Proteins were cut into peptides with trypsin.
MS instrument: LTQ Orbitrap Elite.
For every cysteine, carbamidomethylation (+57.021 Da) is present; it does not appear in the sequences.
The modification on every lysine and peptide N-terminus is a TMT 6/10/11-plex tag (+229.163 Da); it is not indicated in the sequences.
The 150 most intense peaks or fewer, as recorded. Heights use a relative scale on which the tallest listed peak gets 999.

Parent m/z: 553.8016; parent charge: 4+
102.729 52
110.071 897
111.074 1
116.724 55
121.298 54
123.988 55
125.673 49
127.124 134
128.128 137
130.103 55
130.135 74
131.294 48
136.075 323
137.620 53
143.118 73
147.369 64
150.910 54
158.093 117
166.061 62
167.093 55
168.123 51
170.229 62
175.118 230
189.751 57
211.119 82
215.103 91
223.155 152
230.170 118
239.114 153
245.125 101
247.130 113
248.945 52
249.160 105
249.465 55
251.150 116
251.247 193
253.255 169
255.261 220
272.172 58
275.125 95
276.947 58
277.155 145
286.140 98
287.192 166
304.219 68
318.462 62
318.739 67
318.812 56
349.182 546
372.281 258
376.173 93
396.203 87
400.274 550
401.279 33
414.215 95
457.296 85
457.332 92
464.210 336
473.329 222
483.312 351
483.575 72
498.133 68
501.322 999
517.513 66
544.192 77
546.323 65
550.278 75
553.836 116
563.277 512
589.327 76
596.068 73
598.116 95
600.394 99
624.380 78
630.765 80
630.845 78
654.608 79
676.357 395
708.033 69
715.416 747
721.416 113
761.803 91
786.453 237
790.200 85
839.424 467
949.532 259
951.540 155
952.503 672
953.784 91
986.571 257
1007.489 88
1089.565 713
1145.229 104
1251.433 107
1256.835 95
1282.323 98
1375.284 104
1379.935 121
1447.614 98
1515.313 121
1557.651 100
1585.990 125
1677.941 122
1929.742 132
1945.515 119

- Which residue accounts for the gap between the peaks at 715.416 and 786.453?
  Peak-to-peak difference 71.037; matches alanine (A), residue mass 71.037.

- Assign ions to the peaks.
  110.071 is Imm-H | 111.074 is Imm-H isotope | 127.124 is reporter ion | 128.128 is reporter ion | 130.135 is reporter ion | 136.075 is Imm-Y | 158.093 is y1-NH3 | 175.118 is y1 | 211.119 is internal TH-CO | 215.103 is internal VD | 223.155 is internal HL-CO | 230.170 is whole tag | 239.114 is internal TH | 245.125 is y2-NH3 | 247.130 is internal HH-CO | 249.160 is internal LY-CO | 251.150 is internal HL | 275.125 is internal HH | 277.155 is internal LY | 286.140 is internal VDA | 287.192 is b1 | 349.182 is y3 | 372.281 is a2 | 376.173 is internal THH | 400.274 is b2 | 401.279 is b2 isotope | 414.215 is internal HLY | 464.210 is y4 | 473.329 is a3 | 483.312 is b3-H2O | 501.322 is b3 | 563.277 is y5 | 600.394 is b4 | 630.845 is b10 2+ | 676.357 is y6 | 715.416 is b5 | 786.453 is b6 | 839.424 is y7 | 952.503 is y8 | 986.571 is b8 | 1089.565 is y9

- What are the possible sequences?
  GITVDAVTHHLYIVDSSR
How sure: confident
Other contenders: -

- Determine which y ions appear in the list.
  y1, y3, y4, y5, y6, y7, y8 and y9.